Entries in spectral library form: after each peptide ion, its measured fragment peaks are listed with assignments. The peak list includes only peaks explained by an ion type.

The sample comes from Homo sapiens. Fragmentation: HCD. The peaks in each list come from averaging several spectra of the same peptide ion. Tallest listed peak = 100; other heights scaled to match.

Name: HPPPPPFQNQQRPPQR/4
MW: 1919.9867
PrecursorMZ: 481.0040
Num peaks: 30
120.081 9 imm F
158.092 2 y1-NH3
175.119 28 y1
195.113 2 internal-PP
215.116 50 b4^2+
235.119 27 b2
263.642 35 b5^2+
312.169 2 b6^2+
314.161 55 b3-H2O
332.172 96 b3
373.188 2 internal-PFQ
391.225 2 y6^2+
401.230 7 a4
429.225 90 b4
455.255 6 y7^2+
497.283 39 y4
503.763 2 y8-NH3^2+
512.276 28 y8^2+
526.278 2 b5
567.300 4 internal-PPPFQ
567.794 20 y9-NH3^2+
576.305 52 y9^2+
636.358 4 y5-NH3
641.327 3 y10-NH3^2+
649.839 45 y10^2+
689.853 16 y11-NH3^2+
698.366 100 y11^2+
746.893 8 y12^2+
764.417 3 y6-NH3
1006.518 4 y8-NH3
Assignment confidence: 99%

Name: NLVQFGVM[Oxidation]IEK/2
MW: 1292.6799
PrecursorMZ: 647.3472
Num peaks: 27
120.081 11 imm F
129.103 9 y1-H2O
130.087 5 y1-NH3
147.113 8 y1
200.140 100 a2
211.108 5 b2-NH3
228.135 63 b2
258.145 4 y2-H2O
276.156 5 y2
304.134 4 internal-GVM[Oxidation]
309.193 5 b3-H2O
310.177 6 b3-NH3
327.203 37 b3
389.241 6 y3
472.277 7 y4-CH4SO
475.245 6 y8-H2O^2+
536.276 12 y4
628.369 11 y6-CH4SO
692.367 22 y6
775.437 17 y7-CH4SO
839.435 32 y7
903.495 12 y8-CH4SO
949.482 6 y8-H2O
950.469 21 y8-NH3
967.494 19 y8
1002.564 15 y9-CH4SO
1066.562 21 y9
Assignment confidence: 99%

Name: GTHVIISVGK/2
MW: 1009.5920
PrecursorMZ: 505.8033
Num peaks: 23
129.102 100 y1-H2O
130.086 37 y1-NH3
147.113 44 y1
186.124 19 y2-H2O
187.108 27 y2-NH3
199.180 11 internal-II-CO
204.134 62 y2
209.140 18 internal-HV-CO
213.160 7 internal-VI
227.175 5 internal-II
237.135 19 internal-HV
278.125 14 b3-H2O
296.135 57 b3
303.203 19 y3
350.219 5 internal-HVI
367.210 11 a4
390.236 28 y4
395.204 35 b4
426.770 22 y8^2+
503.320 15 y5
508.289 13 b5
616.404 36 y6
715.472 23 y7
Assignment confidence: 99%

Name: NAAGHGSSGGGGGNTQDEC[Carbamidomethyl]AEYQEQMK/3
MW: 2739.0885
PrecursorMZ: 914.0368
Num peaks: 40
129.102 13 y1-H2O
130.086 15 y1-NH3
133.042 11 imm C(cam)
136.075 12 imm Y
147.112 26 y1
158.092 28 a2
186.087 35 b2
230.113 11 internal-TQ
257.124 11 b3
258.108 12 internal-QE
278.152 33 y2
292.128 14 internal-YQ
361.117 16 internal-EC[Carbamidomethyl]A
388.201 17 y3-H2O
389.185 25 y3-NH3
406.212 22 y3
423.210 10 a5
451.204 20 b5
508.226 10 b6
517.244 16 y4-H2O
535.253 55 y4
582.742 22 b15-H2O^2+
591.747 33 b15^2+
595.258 17 b7
646.285 24 y5-NH3
663.313 40 y5
682.289 14 b8
739.311 10 b9
796.332 19 b10
826.374 100 y6
853.352 26 b11
910.373 27 b12
955.417 68 y7
967.395 44 b13
1026.454 72 y8
1081.438 54 b14
1182.488 11 b15
1186.483 55 y9
1315.526 23 y10
1430.554 50 y11
Assignment confidence: 99%